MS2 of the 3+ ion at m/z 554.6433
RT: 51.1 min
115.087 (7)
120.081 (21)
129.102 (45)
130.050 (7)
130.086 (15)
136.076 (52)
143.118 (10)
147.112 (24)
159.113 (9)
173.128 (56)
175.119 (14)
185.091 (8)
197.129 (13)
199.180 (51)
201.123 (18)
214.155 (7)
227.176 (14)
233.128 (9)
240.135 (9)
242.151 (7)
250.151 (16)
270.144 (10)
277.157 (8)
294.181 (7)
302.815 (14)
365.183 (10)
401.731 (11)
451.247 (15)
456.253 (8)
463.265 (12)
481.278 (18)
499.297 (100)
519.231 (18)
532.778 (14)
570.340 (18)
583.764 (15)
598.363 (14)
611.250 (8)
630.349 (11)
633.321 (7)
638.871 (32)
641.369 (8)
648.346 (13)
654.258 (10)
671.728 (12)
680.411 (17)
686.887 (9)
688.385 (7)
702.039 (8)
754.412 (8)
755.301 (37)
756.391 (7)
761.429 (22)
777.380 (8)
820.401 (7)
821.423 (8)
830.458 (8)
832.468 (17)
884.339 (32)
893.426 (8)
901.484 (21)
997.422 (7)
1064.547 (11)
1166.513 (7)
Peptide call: KGRLDPYAYVPLNR (confidence 0.90)
Elemental formula: C76H120N22O20; Precursor mass error: +1.9 ppm; Intensity explained: 31%; Bonds covered: 6 of 13; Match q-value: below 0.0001; Protein: RRP12-like protein (Rrp12, Q6P5B0); Position in protein: 1242-1255; Organism: Mus musculus
Peak labels:
mz,ion
136.076,imm(Y)
175.119,y1
250.151,y4^2+
277.157,b5-17^2+
451.247,b8^2+
499.297,y4
532.778,b9^2+
570.340,b5
598.363,y5
761.429,y6
830.458,b7
832.468,y7
901.484,b8
1064.547,b9

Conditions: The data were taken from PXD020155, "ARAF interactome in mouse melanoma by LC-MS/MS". This sample is of Mus musculus origin. The study asks which proteins bind ARAF in NRAS-mutated mouse melanoma cells. Endogenous ARAF was immunoprecipitated from ARAF-only cells (BRAF and CRAF double knockout, 5 replicates) and from control cells with shRNA knockdown of ARAF (4 replicates). The immune complexes were compared by label-free quantitative LC-MS/MS. Experimental condition: strain: NRAS-mutated mouse melanoma cells; material: cultured melanoma cells; medium: HAM F-12 with 10% fetal bovine serum; extract: anti-ARAF immunoprecipitation, on-bead tryptic digest. Digestion of the proteins employed trypsin. Fragmentation by HCD; spectra measured on Q Exactive HF-X.